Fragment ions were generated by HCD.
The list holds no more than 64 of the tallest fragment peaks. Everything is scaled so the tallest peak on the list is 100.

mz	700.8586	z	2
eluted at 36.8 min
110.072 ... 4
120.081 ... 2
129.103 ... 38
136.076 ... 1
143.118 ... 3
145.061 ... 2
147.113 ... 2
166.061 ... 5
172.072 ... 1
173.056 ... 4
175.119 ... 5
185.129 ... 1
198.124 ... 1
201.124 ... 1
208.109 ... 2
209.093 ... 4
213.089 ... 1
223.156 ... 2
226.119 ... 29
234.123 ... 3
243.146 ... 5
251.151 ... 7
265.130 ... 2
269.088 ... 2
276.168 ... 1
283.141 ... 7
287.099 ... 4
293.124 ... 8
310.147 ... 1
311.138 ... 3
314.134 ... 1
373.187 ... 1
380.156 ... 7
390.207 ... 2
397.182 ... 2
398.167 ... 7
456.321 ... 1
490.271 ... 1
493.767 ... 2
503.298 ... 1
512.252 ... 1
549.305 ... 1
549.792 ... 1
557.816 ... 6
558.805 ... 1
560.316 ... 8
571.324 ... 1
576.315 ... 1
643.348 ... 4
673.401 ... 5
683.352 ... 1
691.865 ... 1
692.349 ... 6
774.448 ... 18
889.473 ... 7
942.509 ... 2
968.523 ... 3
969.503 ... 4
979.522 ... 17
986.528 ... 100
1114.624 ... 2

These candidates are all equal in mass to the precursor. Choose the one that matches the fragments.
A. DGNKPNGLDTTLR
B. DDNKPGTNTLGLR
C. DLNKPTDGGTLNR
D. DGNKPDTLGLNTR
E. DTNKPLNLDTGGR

D fits best. Totals of matched b and y ions: 10 for A, 5 for B, 4 for C, 16 for D and 4 for E.

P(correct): 99%
Labelled peaks: a2 = 145.061, internal GN = 172.072, b2 = 173.056, y1 = 175.119, internal PD = 213.089, internal NK = 243.146, b3-18 = 269.088, y2 = 276.168, b3 = 287.099, internal PDT = 314.134, y3-17 = 373.187, y3 = 390.207, b4-18 = 397.182, b4-17 = 398.167, y9^2+ = 493.767, y4 = 503.298, b5 = 512.252, y10-17^2+ = 549.305, y10^2+ = 557.816, y5 = 560.316, y12^2+ = 643.348, y6 = 673.401, p-17^2+ = 692.349, y7 = 774.448, y8 = 889.473, y9-18 = 968.523, y9-17 = 969.503, y9 = 986.528, y10 = 1114.624